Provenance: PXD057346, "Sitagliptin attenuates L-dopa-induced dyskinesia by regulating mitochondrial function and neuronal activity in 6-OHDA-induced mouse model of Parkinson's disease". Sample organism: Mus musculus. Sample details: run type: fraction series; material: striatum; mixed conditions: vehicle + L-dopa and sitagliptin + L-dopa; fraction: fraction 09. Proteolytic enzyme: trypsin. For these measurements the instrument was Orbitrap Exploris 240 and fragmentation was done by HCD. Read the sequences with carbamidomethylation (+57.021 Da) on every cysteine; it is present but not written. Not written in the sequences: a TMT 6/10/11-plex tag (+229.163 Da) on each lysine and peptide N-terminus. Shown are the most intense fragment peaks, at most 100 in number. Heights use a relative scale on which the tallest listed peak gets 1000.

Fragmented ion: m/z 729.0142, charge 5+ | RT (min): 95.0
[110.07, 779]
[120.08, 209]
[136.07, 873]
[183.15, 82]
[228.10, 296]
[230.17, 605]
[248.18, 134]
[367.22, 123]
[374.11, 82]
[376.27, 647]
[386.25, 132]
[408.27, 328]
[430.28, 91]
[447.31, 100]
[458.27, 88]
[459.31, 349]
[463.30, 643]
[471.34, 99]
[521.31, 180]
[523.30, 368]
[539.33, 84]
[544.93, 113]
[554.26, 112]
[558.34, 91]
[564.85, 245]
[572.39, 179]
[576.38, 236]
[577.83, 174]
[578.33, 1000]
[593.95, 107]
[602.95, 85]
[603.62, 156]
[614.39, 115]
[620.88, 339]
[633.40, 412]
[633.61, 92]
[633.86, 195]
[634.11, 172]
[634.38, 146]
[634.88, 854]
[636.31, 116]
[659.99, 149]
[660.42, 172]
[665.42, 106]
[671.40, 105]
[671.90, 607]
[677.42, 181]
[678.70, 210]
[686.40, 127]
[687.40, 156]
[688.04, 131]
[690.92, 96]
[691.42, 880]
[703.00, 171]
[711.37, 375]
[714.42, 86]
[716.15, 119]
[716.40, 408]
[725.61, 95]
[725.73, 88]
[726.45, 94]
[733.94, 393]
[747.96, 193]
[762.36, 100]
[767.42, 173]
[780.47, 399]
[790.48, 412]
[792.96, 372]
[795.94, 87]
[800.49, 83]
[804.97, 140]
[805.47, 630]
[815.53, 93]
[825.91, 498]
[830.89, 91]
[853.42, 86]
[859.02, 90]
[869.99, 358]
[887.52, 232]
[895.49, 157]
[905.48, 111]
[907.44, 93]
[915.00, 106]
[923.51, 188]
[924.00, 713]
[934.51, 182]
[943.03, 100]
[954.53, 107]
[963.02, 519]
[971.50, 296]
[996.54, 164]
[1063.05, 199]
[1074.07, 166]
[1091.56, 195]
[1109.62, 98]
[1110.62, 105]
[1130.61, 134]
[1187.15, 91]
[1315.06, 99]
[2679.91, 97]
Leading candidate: DLKPENILLDEEGHIKLTDFGLSK (possible); or DLKPENILLDEEGHIKITDFGLSK (possible)
These differ only by I and L, which have the same mass.
Assignments for the first candidate: 376.27 is y1+ | 463.30 is y2+ | 576.38 is y3+ | 633.40 is y4+ | 780.47 is y5+ | 895.49 is y6+ | 996.54 is y7+ | 1109.62 is y8+ | 733.94 is y9++ | 790.48 is y10++ | 859.02 is y11++ | 887.52 is y12++ | 1074.07 is y15++ | 1130.61 is y16++ | 1187.15 is y17++ | 458.27 is b2+ | 815.53 is b3+ | 408.27 is b3++ | 521.31 is b5++ | 578.33 is b6++ | 634.88 is b7++ | 691.42 is b8++ | 747.96 is b9++ | 805.47 is b10++ | 869.99 is b11++ | 934.51 is b12++ | 963.02 is b13++ | 688.04 is b14+++ | 725.73 is b15+++ | 954.53 is b19+++ | 943.03 is y13-H2O++ | 430.28 is a2+ | 725.61 is parent-NH3^5 | 374.11 is internal-DEE | 471.34 is internal-LK | 572.39 is internal-KLT | 665.42 is internal-GHIK | 110.07 is immonium H | 120.08 is immonium F | 230.17 is tag ion | 1110.62 is y8+ isotope